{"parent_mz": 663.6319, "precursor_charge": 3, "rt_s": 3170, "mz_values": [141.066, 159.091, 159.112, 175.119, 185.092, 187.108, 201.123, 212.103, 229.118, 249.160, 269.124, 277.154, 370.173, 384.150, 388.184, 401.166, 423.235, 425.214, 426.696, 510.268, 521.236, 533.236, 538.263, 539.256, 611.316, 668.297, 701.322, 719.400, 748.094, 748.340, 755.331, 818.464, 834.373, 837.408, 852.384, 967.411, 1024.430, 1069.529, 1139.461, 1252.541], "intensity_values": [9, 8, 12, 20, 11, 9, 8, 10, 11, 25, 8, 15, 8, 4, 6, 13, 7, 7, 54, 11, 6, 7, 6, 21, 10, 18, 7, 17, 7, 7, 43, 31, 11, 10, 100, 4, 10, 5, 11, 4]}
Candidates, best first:
1. GTQTYSVLDGDPSENYSR: 0.99
Modified residues: none; Chemical formula: C83H125N23O34; Monoisotopic mass: 1987.8759 Da; Matched intensity: 69%; Bond coverage: 11 of 17; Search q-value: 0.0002; Protein: DNA mismatch repair protein Msh6 (Msh6, P54276); Species: Mus musculus
Fragment assignments: 175.119 -> y1 | 425.214 -> y3 | 539.256 -> y4 | 668.297 -> y5 | 755.331 -> y6 | 852.384 -> y7 | 426.696 -> y7²⁺ | 967.411 -> y8 | 1024.430 -> y9 | 1139.461 -> y10 | 1252.541 -> y11 | 388.184 -> b4 | 834.373 -> y7-H2O | 141.066 -> b2-H2O | 269.124 -> b3-H2O | 370.173 -> b4-H2O | 533.236 -> b5-H2O | 159.112 -> internal SV-CO | 185.092 -> internal PS | 187.108 -> internal SV | 201.123 -> internal LD-CO | 229.118 -> internal LD | 401.166 -> internal LDGD

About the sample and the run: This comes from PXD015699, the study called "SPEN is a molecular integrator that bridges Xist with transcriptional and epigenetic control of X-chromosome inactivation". Source organism: Mus musculus. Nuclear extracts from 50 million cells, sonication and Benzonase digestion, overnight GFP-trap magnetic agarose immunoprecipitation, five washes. Experimental condition: material: nuclear extract; extract: GFP-trap immunoprecipitate. For digestion, trypsin was used. The instrument was Q Exactive HF-X, and the fragmentation method was HCD.